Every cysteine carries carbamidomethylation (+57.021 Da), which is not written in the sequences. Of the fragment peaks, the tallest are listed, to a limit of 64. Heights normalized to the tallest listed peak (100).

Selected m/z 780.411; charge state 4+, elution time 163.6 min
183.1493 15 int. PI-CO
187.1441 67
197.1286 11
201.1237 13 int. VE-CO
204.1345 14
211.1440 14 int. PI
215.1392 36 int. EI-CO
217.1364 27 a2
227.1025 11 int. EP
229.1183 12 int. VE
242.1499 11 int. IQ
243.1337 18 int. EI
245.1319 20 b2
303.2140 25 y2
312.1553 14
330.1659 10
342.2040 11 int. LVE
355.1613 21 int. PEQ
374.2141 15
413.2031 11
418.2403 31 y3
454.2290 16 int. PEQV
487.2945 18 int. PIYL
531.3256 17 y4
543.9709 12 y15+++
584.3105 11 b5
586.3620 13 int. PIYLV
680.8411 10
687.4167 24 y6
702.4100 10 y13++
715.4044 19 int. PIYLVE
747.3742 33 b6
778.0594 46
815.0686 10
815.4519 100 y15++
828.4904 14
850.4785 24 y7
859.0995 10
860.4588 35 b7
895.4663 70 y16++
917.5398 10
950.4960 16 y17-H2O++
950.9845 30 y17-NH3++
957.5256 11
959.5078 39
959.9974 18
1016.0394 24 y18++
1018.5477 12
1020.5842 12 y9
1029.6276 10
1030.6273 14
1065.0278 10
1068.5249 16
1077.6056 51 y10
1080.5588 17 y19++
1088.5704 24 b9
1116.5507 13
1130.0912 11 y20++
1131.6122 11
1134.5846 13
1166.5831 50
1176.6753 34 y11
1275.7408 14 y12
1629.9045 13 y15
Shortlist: {"LMEPIYLVEIQCPEQVVGGIYGVLN(+0.98)RK": 0.99}
Mods: deamidation on N25; Molecular formula: C141H228N34O41S2; Share of listed intensity explained: 67%; Bond coverage: 18 of 26; Neutral mass: 3117.615 Da

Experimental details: Species of origin: Homo sapiens. The sample: run type: fraction series; material: cell lysate tryptic digest; method: 2D SCX-RP UHPLC-MS/MS, long gradients; fraction: SCX 50 mM salt step. Proteins were cut into peptides with trypsin. Fragmentation method: HCD.